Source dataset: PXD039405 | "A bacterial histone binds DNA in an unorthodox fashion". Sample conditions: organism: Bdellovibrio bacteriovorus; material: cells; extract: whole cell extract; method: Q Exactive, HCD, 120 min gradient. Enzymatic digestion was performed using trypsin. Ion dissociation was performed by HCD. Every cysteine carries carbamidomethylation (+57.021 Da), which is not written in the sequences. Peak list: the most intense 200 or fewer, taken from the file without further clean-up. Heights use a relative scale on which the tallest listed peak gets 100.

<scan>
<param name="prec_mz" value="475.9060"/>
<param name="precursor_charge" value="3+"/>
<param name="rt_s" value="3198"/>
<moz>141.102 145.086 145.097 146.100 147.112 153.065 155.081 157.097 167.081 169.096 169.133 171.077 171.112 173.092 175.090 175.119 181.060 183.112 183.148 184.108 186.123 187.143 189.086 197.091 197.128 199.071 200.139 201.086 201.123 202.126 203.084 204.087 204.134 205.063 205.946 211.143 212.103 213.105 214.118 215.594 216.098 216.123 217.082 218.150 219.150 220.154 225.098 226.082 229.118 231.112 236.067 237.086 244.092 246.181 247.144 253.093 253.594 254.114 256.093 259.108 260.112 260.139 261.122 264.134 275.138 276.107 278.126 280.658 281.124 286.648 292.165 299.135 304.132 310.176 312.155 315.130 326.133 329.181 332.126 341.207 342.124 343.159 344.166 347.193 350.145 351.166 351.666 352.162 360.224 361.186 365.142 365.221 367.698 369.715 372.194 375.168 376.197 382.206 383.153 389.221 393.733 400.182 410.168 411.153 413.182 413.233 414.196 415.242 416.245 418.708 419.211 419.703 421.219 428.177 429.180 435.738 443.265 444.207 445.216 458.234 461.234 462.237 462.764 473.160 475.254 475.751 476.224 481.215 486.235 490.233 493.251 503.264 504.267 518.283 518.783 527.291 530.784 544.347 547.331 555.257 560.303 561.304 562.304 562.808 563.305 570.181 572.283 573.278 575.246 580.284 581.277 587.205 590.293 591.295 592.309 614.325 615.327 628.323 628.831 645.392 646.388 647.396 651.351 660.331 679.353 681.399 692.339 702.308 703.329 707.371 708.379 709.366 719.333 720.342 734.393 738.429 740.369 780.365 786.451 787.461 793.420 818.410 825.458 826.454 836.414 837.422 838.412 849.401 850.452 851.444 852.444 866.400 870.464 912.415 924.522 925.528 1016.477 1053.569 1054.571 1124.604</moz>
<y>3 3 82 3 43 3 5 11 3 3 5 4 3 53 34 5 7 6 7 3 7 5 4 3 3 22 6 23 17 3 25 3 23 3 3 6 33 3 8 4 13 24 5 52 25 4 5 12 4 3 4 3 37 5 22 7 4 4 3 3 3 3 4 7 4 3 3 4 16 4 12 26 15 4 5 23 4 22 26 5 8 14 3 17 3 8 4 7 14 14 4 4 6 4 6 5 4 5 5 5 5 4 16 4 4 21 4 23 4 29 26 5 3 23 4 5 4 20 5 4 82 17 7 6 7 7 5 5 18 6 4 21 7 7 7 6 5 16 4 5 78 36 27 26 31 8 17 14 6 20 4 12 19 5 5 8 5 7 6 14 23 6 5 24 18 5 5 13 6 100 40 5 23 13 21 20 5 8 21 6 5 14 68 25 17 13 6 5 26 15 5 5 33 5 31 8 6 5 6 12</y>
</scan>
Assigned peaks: 147.112: y1+ +K, 218.150: y2+ +A, 347.193: y3+ +E, 461.234: y4+ +N, 560.303: y5+ +V, 280.658: y5++, 707.371: y6+ +F, 836.414: y7+ +E, 418.708: y7++, 292.165: b2+ +KY, 389.221: b3+ +P, 503.264: b4+ +N, 590.293: b5+ +S, 719.333: b6+ +E, 866.400: b7+ +F, 200.139: y2-H2O+, 201.123: y2-NH3+, 329.181: y3-H2O+, 444.207: y4-NH3+, 818.410: y7-H2O+, 275.138: b2-NH3+, 372.194: b3-NH3+, 486.235: b4-NH3+, 572.283: b5-H2O+, 702.308: b6-NH3+, 351.166: b6-H2O++, 838.412: a7+, 281.124: int PNS-H2O, 299.135: int PNS, 315.130: int NEA, 343.159: int VNE, 361.186: int FVN, 375.168: int YPN, 414.196: int VNEA, 428.177: int PNSE, 575.246: int PNSEF, 202.126: y2-NH3+ M+1, 344.166: int VNE M+1, 351.666: b6-H2O++ M+1, 419.211: y7++ M+1, 429.180: int PNSE M+1, 462.237: y4+ M+1, 504.267: b4+ M+1, 561.304: y5+ M+1, 562.304: y5+ M+2, 591.295: b5+ M+1, 708.379: y6+ M+1, 720.342: b6+ M+1, 837.422: y7+ M+1
Top hit: KYPNSEFVNEAK (confidence 99%)
Modifications: none
Formula: C64H96N16O21
Precursor mass error: +1.8 ppm
Bonds covered: 10 of 11
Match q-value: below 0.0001
Source protein: Competence protein ComL (comL, Q6MRG1)
Location: 142-153
Measured neutral mass: 1424.696 Da